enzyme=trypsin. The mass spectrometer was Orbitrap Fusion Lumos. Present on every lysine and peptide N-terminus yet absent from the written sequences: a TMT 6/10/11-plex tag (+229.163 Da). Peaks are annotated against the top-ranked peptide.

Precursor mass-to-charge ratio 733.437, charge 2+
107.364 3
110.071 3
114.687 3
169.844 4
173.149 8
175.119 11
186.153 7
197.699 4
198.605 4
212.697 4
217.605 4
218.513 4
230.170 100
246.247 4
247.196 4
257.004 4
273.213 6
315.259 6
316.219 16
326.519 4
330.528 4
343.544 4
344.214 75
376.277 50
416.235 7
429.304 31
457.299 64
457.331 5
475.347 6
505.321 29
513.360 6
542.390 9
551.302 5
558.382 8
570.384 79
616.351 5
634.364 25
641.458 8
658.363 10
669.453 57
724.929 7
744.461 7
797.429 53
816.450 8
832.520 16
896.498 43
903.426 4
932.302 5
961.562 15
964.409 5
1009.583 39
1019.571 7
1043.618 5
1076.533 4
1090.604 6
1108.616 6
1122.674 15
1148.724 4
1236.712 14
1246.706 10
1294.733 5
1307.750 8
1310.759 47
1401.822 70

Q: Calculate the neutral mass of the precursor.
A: 1464.859 Da. Working: subtract the proton mass 1.00728 from the m/z, then multiply by 2.

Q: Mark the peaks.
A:
y1 +K 376.277
y2 +E 505.321
y3 +E 634.364
y4 +Y 797.429
y5 +V 896.498
y6 +L 1009.583
y7 +I 1122.674
b1 +N 344.214
b2 +I 457.299
b3 +L 570.384
b4 +V 669.453
b5 +Y 832.520
b6 +E 961.562
b7 +E 1090.604
y3-H2O 616.351
a1 316.219
a2 429.304
a3 542.390
a4 641.458
parent-NH3 2+ 724.929
whole tag 230.170

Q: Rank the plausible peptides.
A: NILVYEEK, 99%

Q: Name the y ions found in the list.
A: y1, y2, y3, y4, y5, y6 and y7.

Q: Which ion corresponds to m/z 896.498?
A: That peak, m/z 896.498, is y5: the last 5 residues (VYEEK), charge 1+.

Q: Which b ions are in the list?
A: b1, b2, b3, b4, b5, b6 and b7.